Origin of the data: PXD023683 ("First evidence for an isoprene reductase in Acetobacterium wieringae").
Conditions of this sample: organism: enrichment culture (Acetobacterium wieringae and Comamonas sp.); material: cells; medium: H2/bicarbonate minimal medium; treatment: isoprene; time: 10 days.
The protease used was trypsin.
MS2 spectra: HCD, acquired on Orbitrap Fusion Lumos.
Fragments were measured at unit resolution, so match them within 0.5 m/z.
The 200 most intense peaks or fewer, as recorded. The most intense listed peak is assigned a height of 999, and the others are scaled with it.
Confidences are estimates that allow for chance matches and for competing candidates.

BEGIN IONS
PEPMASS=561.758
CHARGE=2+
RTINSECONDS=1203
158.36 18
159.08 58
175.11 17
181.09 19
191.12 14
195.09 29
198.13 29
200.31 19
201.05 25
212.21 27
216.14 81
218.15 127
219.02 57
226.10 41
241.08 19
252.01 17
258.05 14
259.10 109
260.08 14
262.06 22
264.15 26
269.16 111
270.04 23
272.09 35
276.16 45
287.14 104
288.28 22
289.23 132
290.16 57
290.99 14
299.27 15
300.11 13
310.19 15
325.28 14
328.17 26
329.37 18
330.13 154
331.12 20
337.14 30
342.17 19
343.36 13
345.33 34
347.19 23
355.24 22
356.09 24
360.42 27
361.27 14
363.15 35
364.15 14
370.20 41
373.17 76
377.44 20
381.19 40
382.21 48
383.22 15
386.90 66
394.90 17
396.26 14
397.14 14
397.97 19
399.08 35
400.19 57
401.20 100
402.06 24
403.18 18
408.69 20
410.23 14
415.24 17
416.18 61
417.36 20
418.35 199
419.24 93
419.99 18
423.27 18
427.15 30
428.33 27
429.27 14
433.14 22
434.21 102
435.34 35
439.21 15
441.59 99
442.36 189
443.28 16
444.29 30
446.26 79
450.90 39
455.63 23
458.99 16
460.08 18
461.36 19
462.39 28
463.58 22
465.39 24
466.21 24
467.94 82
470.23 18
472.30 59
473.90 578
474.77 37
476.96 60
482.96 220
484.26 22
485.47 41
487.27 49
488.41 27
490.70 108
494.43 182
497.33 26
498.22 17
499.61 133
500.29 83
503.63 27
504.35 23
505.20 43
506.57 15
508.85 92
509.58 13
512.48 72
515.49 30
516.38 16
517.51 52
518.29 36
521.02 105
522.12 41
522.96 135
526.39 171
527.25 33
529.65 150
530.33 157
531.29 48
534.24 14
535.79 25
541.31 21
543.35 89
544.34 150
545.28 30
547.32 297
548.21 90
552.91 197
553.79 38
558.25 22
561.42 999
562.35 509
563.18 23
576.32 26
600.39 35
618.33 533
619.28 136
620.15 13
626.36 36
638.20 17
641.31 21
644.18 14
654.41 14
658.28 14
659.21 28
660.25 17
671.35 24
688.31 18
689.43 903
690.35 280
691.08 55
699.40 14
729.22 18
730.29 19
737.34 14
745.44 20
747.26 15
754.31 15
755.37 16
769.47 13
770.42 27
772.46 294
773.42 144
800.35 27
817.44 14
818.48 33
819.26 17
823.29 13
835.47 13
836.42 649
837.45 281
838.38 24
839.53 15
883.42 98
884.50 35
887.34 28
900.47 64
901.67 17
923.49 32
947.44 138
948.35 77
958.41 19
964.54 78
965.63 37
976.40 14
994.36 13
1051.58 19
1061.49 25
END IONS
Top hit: ASQM[+15.9949]AAEEAAK, 0.99
PTMs: oxidation on M4
Chemical formula: C44H75N13O19S
Matched intensity: 45%
Bonds covered: 9 of 10
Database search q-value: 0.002
Termini: one end was not made by the enzyme
Order not shown by the fragments: A10-K11
Peak identities:
689.43,y7
836.42,y8
473.90,y9-H2O^2
618.33,y6
547.32,y5
837.45,y8 iso1
690.35,y7 iso1
482.96,y9^2
418.35,y4
552.91,prec-H2O^2
526.39,y10^2
530.33,y5-NH3
947.44,y9-NH3
619.28,y6 iso1
289.23,y3
218.15,y2
269.16,b3-H2O
259.10,a3
287.14,b3
434.21,b4
401.20,y4-NH3
548.21,y5 iso1
964.54,y9
948.35,y9-NH3 iso1
416.18,b4-H2O
159.08,b2
487.27,b5-H2O
531.29,y5-NH3 iso1
505.20,b5
965.63,y9 iso1
435.34,b4 iso1
887.34,b9-H2O
576.32,b6
402.06,y4-NH3 iso1
671.35,y7-H2O
558.25,b6-H2O
417.36,b4-H2O iso1
958.41,b10-H2O
1051.58,y10